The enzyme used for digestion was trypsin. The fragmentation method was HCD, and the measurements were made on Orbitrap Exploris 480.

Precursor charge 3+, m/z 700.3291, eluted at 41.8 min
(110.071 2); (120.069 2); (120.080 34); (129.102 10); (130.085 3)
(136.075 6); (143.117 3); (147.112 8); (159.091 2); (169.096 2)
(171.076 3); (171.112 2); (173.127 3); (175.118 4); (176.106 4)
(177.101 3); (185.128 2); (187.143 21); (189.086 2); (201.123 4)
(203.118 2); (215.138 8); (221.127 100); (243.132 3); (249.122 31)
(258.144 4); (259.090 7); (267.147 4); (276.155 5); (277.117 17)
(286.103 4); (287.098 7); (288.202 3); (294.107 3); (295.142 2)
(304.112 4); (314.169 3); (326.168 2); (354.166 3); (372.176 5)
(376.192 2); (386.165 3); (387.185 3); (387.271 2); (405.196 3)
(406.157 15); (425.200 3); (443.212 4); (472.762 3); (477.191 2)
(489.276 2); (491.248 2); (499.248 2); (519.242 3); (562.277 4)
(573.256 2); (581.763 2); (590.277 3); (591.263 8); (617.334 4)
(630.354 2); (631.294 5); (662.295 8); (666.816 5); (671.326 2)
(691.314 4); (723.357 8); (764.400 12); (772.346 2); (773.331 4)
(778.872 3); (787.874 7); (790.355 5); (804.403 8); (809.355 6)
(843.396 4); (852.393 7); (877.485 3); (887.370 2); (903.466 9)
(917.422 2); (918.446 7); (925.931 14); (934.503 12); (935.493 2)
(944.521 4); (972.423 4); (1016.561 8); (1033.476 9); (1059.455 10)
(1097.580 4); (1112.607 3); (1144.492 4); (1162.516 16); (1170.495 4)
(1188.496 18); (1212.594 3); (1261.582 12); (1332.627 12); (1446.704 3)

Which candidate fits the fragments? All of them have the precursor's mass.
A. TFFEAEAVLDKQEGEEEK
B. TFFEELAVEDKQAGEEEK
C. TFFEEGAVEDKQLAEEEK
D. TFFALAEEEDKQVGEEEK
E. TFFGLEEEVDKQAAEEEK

Option B: TFFEELAVEDKQAGEEEK. Matched b and y ions: 8 for A, 19 for B, 9 for C, 7 for D and 6 for E.

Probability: 99%
Explained peaks: Imm-F 120.080 | y_1-H2O 129.102 | y_1-NH3 130.085 | AV-CO internal 143.117 | y_1 147.112 | AV internal 171.112 | LA internal 185.128 | EL-CO internal 215.138 | a_2 221.127 | EL internal 243.132 | b_2 249.122 | y_2-H2O 258.144 | EE internal 259.090 | FF-CO internal 267.147 | y_2 276.155 | FE internal 277.117 | FF internal 295.142 | ELA internal 314.169 | EEL-H2O internal 354.166 | EEL internal 372.176 | QAGE internal 386.165 | y_3-H2O 387.185 | y_3 405.196 | FEE internal 406.157 | EELA internal 443.212 | FEEL internal 519.242 | y_5-H2O 573.256 | y_10^2+ 581.763 | y_5 591.263 | y_11^2+ 631.294 | y_6 662.295 | y_12^2+ 666.816 | y_13^2+ 723.357 | y_7-H2O 772.346 | y_7-NH3 773.331 | y_14-H2O^2+ 778.872 | y_14^2+ 787.874 | y_7 790.355 | y_15-H2O^2+ 843.396 | y_15^2+ 852.393 | y_16-NH3^2+ 917.422 | y_8 918.446 | y_16^2+ 925.931 | y_9 1033.476 | y_10 1162.516 | y_11 1261.582 | y_12 1332.627